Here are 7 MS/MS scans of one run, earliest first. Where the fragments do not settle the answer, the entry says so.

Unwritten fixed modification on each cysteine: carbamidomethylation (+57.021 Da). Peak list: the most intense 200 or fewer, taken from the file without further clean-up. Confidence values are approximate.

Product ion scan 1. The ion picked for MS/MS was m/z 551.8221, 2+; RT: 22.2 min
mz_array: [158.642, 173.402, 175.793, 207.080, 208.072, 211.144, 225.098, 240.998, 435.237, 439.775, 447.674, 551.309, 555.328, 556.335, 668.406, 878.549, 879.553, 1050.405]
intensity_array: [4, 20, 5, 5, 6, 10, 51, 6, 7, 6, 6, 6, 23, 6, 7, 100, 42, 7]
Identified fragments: 555.328 -> y(5), 668.406 -> y(6), 878.549 -> y(8), 439.775 -> y(8) 2+, 225.098 -> b(2), 435.237 -> b(4), 211.144 -> int. PL, 556.335 -> y(5) 13C, 879.553 -> y(8) 13C
Best match: SHPLLPPSVR (80%)

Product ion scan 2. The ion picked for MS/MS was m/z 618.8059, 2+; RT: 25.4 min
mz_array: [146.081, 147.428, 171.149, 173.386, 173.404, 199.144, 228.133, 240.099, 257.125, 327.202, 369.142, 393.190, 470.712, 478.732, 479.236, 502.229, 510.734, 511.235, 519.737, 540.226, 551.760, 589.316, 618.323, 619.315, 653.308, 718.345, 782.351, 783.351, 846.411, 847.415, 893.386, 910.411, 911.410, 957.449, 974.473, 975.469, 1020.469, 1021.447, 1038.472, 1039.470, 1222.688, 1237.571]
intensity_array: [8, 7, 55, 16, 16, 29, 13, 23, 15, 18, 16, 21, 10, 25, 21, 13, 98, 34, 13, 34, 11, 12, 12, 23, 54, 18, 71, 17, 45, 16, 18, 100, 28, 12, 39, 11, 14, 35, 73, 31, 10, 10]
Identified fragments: 393.190 -> y(2), 540.226 -> y(3), 653.308 -> y(4), 782.351 -> y(5), 910.411 -> y(6), 1038.472 -> y(7), 519.737 -> y(7) 2+, 199.144 -> b(2), 327.202 -> b(3), 846.411 -> y(6)-CH4SO, 893.386 -> y(6)-NH3, 974.473 -> y(7)-CH4SO, 1020.469 -> y(7)-H2O, 1021.447 -> y(7)-NH3, 510.734 -> y(7)-H2O 2+, 171.149 -> a(2), 228.133 -> int. VQ, 257.125 -> int. QQ, 511.235 -> y(7)-H2O 2+ 13C, 783.351 -> y(5) 13C, 847.415 -> y(6)-CH4SO 13C, 911.410 -> y(6) 13C, 975.469 -> y(7)-CH4SO 13C, 1039.470 -> y(7) 13C
Best match: VVQQELM(ox)W(diox)R (90%)
Formula: C53H85N15O17S
Monoisotopic mass: 1235.5969 Da
Precursor mass error: +0.3 ppm
Cleavages seen: 6 of 8
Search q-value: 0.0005
Taxon: Ferrimicrobium acidiphilum

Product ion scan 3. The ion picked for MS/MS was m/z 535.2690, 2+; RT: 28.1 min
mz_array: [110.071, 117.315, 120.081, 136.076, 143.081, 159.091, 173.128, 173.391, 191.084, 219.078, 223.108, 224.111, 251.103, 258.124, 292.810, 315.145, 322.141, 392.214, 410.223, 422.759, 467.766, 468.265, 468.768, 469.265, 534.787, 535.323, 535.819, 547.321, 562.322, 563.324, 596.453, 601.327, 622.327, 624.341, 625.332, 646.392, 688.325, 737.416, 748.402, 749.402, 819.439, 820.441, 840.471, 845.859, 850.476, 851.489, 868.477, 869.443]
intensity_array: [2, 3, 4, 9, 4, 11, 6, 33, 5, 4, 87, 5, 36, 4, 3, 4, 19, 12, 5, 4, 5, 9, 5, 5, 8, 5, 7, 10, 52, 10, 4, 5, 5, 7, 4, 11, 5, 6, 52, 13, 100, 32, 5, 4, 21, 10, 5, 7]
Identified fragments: 392.214 -> y(4), 562.322 -> y(6), 748.402 -> y(7), 819.439 -> y(8), 410.223 -> y(8) 2+, 251.103 -> b(2), 322.141 -> b(3), 223.108 -> a(2), 258.124 -> int. AW, 315.145 -> int. AWG, 136.076 -> Imm-Y, 159.091 -> Imm-W, 224.111 -> a(2) 13C, 563.324 -> y(6) 13C, 749.402 -> y(7) 13C, 820.441 -> y(8) 13C
Best match: SYAWGIGSTK (75%)

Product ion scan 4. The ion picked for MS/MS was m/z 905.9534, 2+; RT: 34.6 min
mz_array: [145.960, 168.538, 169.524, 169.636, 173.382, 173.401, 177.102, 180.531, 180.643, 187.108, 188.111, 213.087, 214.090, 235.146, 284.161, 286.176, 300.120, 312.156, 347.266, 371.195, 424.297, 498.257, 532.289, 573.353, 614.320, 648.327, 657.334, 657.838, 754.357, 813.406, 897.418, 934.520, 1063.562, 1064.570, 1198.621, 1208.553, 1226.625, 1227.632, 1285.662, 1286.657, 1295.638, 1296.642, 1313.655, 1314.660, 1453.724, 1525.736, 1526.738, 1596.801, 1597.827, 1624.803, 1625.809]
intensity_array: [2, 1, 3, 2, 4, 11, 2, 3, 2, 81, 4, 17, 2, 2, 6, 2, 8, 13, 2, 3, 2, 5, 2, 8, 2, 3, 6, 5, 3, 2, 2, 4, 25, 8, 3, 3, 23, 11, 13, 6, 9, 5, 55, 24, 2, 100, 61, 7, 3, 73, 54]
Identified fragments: 187.108 -> y(2), 286.176 -> y(3), 498.257 -> y(5), 573.353 -> b(5), 934.520 -> b(8), 1063.562 -> b(9), 532.289 -> b(9) 2+, 1226.625 -> b(10), 1313.655 -> b(11), 657.334 -> b(11) 2+, 1525.736 -> b(13), 1624.803 -> b(14), 1295.638 -> b(11)-H2O, 648.327 -> b(11)-H2O 2+, 754.357 -> b(13)-H2O 2+, 177.102 -> a(2), 1285.662 -> a(11), 1596.801 -> a(14), 213.087 -> int. PD, 300.120 -> int. SPD, 312.156 -> int. PDV, 188.111 -> y(2) 13C, 214.090 -> int. PD 13C, 657.838 -> b(11) 2+ 13C, 1064.570 -> b(9) 13C, 1227.632 -> b(10) 13C, 1286.657 -> a(11) 13C, 1296.642 -> b(11)-H2O 13C, 1314.660 -> b(11) 13C, 1526.738 -> b(13) 13C, 1625.809 -> b(14) 13C
Best match: GFLVRPTYEYSPDVPA (90%)
Formula: C85H123N19O25
Monoisotopic mass: 1809.8938 Da
Precursor mass error: -0.8 ppm
Cleavages seen: 7 of 15
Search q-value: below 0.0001
Taxon: Ferrimicrobium acidiphilum

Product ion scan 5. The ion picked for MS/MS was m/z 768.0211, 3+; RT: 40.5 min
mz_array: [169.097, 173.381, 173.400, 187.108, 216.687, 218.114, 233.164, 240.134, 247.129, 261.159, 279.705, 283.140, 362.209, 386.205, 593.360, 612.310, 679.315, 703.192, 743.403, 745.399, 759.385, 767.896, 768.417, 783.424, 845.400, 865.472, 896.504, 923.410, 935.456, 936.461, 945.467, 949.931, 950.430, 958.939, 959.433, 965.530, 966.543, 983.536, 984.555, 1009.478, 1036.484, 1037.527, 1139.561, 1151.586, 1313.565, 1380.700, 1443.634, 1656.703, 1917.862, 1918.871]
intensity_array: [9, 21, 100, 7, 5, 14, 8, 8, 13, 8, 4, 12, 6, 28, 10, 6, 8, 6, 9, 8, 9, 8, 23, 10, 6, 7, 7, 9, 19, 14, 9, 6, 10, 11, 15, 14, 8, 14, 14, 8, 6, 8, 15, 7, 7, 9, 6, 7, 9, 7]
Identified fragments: 218.114 -> y(2), 386.205 -> y(4), 261.159 -> b(2), 362.209 -> b(3), 923.410 -> b(15) 2+, 958.939 -> b(16) 2+, 949.931 -> b(16)-H2O 2+, 950.430 -> b(16)-NH3 2+, 233.164 -> a(2), 959.433 -> b(16) 2+ 13C
Best match: LFTLEEVECIAHCDQAPAAQ (90%)
Formula: C98H152N26O34S2
Monoisotopic mass: 2301.0406 Da
Precursor mass error: +0.4 ppm
Cleavages seen: 5 of 19
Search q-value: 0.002
Taxon: Ferrimicrobium acidiphilum

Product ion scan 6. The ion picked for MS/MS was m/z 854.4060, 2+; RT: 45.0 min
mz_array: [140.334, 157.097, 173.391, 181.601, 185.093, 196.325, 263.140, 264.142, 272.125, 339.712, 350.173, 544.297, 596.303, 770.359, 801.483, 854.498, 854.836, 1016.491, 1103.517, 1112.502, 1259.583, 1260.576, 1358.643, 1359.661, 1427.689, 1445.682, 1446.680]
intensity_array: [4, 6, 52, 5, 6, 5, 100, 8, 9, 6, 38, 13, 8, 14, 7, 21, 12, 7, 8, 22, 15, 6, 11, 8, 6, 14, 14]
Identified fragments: 263.140 -> y(2), 350.173 -> y(3), 596.303 -> y(5), 157.097 -> b(2), 272.125 -> b(3), 1112.502 -> b(11), 1259.583 -> b(12), 1358.643 -> b(13), 1445.682 -> b(14), 185.093 -> int. SP, 264.142 -> y(2) 13C, 1446.680 -> b(14) 13C
Best match: GVDAPICDQGVFVSPF (90%)
Formula: C77H114N18O24S
Monoisotopic mass: 1706.7974 Da
Precursor mass error: +0.0 ppm
Cleavages seen: 6 of 15
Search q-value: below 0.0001
Taxon: Ferrimicrobium acidiphilum

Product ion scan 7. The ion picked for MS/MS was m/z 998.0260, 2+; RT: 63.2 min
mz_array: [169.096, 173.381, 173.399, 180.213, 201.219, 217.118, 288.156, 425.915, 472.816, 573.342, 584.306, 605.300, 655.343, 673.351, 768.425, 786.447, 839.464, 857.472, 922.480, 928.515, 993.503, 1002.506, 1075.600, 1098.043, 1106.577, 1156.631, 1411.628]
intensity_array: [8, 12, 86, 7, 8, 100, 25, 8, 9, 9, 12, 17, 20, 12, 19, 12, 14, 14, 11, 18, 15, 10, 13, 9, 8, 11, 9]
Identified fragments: 217.118 -> y(2), 288.156 -> b(3), 673.351 -> b(8), 857.472 -> b(10), 928.515 -> b(11), 584.306 -> b(7)-H2O, 655.343 -> b(8)-H2O, 768.425 -> b(9)-H2O, 839.464 -> b(10)-H2O, 1156.631 -> b(13)-H2O, 169.096 -> int. AP
Best match: SLSAAATAIAAFVGFTEVAPT (90%)
Formula: C91H143N21O29
Monoisotopic mass: 1994.0361 Da
Precursor mass error: +0.7 ppm
Cleavages seen: 5 of 20
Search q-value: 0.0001
Taxon: Ferrimicrobium acidiphilum

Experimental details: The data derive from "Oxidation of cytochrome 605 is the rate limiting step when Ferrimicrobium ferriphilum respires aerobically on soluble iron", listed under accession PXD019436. Source organism: Ferrimicrobium acidiphilum DSM 19497. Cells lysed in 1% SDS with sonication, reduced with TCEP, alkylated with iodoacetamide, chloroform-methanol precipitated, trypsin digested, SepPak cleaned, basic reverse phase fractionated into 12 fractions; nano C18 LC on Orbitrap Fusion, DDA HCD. Sample details: run type: fraction series; strain: DSM 19497; material: cells; fraction: basic reverse phase fraction 10. Proteolysis: trypsin. Instrument and fragmentation method: Orbitrap Fusion, HCD.